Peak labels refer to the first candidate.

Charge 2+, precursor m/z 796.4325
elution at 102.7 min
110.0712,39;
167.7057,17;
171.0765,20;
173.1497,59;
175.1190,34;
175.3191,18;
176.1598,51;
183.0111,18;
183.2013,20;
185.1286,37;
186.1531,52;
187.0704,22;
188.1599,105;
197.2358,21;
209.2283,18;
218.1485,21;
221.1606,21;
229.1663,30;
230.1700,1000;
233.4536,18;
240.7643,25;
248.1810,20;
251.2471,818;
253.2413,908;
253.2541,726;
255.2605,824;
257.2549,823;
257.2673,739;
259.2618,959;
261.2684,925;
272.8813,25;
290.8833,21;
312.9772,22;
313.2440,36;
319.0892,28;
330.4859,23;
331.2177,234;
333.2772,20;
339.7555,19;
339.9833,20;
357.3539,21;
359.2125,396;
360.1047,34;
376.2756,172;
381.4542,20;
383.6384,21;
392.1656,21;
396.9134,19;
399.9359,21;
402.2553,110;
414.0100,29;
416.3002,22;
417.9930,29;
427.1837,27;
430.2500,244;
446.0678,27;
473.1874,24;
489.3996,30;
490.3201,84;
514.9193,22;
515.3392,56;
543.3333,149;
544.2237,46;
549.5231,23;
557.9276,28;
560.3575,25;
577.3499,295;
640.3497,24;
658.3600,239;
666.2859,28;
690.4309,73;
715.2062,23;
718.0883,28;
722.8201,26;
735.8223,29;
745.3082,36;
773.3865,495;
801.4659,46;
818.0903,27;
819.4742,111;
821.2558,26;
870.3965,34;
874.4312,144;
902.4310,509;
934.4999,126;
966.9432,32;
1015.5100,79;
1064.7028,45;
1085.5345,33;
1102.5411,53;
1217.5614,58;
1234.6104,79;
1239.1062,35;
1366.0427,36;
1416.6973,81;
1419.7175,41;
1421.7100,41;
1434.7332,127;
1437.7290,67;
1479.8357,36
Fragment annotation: 230.1700 whole tag | 331.2177 a1 | 359.2125 b1 | 360.1047 DDE internal | 376.2756 y1 | 402.2553 a2 | 430.2500 b2 | 473.1874 LDDE internal | 490.3201 y2 | 515.3392 a3 | 543.3333 b3 | 577.3499 y3 | 640.3497 b4-H2O | 658.3600 b4 | 690.4309 y4 | 773.3865 b5 | 801.4659 y5-H2O | 819.4742 y5 | 874.4312 a6 | 902.4310 b6 | 934.4999 y6 | 1015.5100 b7 | 1102.5411 b8
Proposed peptide: (+229.16)-EALDDEISNK(+229.16) (confidence 99%)
Modifications: a TMT 6/10/11-plex tag on the N-terminus and a TMT 6/10/11-plex tag on K10; Bonds covered: 9 of 9; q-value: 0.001; Protein: Uncharacterized protein (MGAL_10B083027, A0A8B6GMW0); Protein's organism: Mytilus galloprovincialis; Precursor neutral mass: 1590.850 Da

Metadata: organism=Mytilus galloprovincialis. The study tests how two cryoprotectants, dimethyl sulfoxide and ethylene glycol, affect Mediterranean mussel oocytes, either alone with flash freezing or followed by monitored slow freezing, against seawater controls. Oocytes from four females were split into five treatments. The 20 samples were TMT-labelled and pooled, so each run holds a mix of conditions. Protein extraction, acetone precipitation, TCEP reduction, iodoacetamide alkylation, trypsin digestion, TMT10plex labelling, multiplexing and pre-fractionation into 8 fractions; LC-ESI-MS/MS on an LTQ Orbitrap Elite. Recorded for this sample: material: oocytes; multiplexed conditions: seawater control, DMSO 1.5 M, ethylene glycol 1.5 M, each cryoprotectant with flash freezing or monitored slow freezing; fraction: 1. Proteins were digested with trypsin. Tandem mass spectra were obtained on LTQ Orbitrap Elite.